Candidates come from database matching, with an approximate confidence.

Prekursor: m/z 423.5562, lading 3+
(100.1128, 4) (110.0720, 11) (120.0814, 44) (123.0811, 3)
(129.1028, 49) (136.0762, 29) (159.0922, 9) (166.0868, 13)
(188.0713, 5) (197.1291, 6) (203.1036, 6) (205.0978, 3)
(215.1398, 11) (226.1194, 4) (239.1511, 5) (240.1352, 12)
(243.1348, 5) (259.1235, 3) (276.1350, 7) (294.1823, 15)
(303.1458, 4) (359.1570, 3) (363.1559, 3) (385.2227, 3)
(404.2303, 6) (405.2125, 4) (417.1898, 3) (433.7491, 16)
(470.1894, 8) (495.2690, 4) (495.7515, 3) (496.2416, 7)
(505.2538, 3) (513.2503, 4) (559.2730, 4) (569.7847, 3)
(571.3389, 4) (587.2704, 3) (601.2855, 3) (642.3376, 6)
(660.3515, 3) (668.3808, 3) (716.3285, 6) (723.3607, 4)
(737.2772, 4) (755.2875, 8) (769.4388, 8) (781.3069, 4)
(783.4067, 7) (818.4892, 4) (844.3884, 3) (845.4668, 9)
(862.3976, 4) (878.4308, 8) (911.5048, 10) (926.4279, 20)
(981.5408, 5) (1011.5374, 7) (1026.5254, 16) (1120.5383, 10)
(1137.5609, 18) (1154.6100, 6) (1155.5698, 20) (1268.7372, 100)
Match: IEDKDVFQKF
Chance of being right: 99%
Molecular formula: C59H89N13O18
Calculated mass: 1267.6449 Da
Error: +1.5 ppm
Source protein: Cullin-1 (CUL1, Q13616)
Location: 456-465
Annotation:
120.0814	imm F
166.0868	y1
215.1398	a2
243.1348	b2
294.1823	y2
359.1570	internal DKD
404.2303	y3-H2O
405.2125	y3-NH3
505.2538	y8-NH3++
601.2855	b5
668.3808	y5
783.4067	y6
911.5048	y7
1026.5254	y8
1137.5609	y9-H2O
1155.5698	y9

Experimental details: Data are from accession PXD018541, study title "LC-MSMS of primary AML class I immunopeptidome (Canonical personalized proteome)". The sample derives from Homo sapiens. The sample: material: xenograft tumor from NSG mouse; clinical group: acute myeloid leukemia; extract: MHC class I peptides. The samples were not digested with a protease. Note that the instrument was Q Exactive HF.